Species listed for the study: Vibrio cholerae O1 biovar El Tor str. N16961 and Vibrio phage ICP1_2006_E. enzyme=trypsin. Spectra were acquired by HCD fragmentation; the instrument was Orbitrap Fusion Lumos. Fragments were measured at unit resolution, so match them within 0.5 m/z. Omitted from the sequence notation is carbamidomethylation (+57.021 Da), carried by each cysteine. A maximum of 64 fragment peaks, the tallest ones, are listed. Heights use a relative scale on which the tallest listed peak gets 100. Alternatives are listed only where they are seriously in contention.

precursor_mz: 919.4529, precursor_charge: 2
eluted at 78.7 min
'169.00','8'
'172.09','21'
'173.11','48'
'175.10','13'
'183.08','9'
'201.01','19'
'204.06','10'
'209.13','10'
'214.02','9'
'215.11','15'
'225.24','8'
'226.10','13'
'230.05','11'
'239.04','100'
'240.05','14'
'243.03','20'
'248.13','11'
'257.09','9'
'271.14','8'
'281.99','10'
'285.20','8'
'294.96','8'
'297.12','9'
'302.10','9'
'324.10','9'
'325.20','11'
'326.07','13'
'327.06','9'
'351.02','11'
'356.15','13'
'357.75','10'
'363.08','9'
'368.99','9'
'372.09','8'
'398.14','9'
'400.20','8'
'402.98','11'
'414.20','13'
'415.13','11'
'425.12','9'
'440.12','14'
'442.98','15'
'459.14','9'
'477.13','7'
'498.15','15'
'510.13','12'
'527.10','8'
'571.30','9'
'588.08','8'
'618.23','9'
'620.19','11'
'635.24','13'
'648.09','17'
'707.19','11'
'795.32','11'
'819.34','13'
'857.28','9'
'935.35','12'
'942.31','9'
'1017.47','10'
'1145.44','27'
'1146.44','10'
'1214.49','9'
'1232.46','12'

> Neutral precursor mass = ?
That works out to 1836.891 Da: (m/z − 1.00728) × 2.

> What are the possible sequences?
- TVNGAYSPLNDAHFFGK	very high

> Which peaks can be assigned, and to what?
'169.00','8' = unknown
'172.09','21' = unknown
'173.11','48' = a2
'175.10','13' = unknown
'183.08','9' = b2-H2O
'201.01','19' = b2
'204.06','10' = y2
'209.13','10' = unknown
'214.02','9' = unknown
'215.11','15' = unknown
'225.24','8' = unknown
'226.10','13' = unknown
'230.05','11' = unknown
'239.04','100' = unknown
'240.05','14' = unknown
'243.03','20' = unknown
'248.13','11' = unknown
'257.09','9' = unknown
'271.14','8' = unknown
'281.99','10' = unknown
'285.20','8' = unknown
'294.96','8' = unknown
'297.12','9' = b3-H2O
'302.10','9' = unknown
'324.10','9' = unknown
'325.20','11' = unknown
'326.07','13' = unknown
'327.06','9' = unknown
'351.02','11' = y3
'356.15','13' = unknown
'357.75','10' = unknown
'363.08','9' = unknown
'368.99','9' = unknown
'372.09','8' = b4
'398.14','9' = unknown
'400.20','8' = unknown
'402.98','11' = unknown
'414.20','13' = unknown
'415.13','11' = unknown
'425.12','9' = b5-H2O
'440.12','14' = unknown
'442.98','15' = b5
'459.14','9' = unknown
'477.13','7' = unknown
'498.15','15' = y4
'510.13','12' = unknown
'527.10','8' = unknown
'571.30','9' = unknown
'588.08','8' = b6-H2O
'618.23','9' = y5-NH3
'620.19','11' = unknown
'635.24','13' = y5
'648.09','17' = unknown
'707.19','11' = unknown
'795.32','11' = unknown
'819.34','13' = y15++
'857.28','9' = unknown
'935.35','12' = y8
'942.31','9' = unknown
'1017.47','10' = b10
'1145.44','27' = y10
'1146.44','10' = y10 isotope
'1214.49','9' = y11-H2O
'1232.46','12' = y11

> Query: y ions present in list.
y2, y3, y4, y5, y8, y10, y11 and y15.